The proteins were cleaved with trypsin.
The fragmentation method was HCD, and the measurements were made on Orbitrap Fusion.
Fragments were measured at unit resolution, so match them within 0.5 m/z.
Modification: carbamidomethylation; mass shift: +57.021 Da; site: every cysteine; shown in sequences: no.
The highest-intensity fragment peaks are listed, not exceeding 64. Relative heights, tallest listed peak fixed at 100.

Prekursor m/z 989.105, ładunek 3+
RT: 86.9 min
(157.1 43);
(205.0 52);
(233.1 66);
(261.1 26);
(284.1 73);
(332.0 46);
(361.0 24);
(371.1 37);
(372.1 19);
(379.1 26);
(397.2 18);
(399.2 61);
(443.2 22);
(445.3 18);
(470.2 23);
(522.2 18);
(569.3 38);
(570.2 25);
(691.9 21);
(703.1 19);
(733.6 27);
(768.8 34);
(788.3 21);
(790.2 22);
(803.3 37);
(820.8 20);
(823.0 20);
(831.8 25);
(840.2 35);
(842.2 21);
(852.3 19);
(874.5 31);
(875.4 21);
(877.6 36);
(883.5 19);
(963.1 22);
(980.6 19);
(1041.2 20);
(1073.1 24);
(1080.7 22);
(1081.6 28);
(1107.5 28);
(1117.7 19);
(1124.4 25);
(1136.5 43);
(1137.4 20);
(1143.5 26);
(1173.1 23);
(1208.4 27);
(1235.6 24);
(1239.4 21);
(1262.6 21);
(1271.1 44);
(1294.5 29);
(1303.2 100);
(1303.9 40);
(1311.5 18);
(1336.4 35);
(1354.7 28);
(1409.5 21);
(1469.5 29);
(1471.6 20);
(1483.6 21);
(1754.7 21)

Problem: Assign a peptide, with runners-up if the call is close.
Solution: TMQPYAIYNEDGLDFADM[Oxidation]AAYVADHK, 99%

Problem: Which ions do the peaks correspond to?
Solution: 284.1 -> y2, 399.2 -> y3, 470.2 -> y4, 569.3 -> y5, 803.3 -> y7, 874.5 -> y8, 1136.5 -> y10, 1354.7 -> y12, 1469.5 -> y13, 820.8 -> y15^2, 1754.7 -> y16, 877.6 -> y16^2, 1173.1 -> y21^2, 1303.2 -> y23^2, 233.1 -> b2, 361.0 -> b3, 1117.7 -> b20^2, 788.3 -> b7-NH3, 1073.1 -> b19-H2O^2, 205.0 -> a2, 875.4 -> y8+i

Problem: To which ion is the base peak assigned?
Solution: That peak, m/z 1303.2, is y23^2: the last 23 residues (PYAIYNEDGLDFADMAAYVADHK), charge 2+.

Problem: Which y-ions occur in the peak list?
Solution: y2, y3, y4, y5, y7, y8, y10, y12, y13, y15, y16, y21 and y23.

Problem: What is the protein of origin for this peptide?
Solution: Glutamate dehydrogenase (gluD, D6GU59), residues 249 to 274.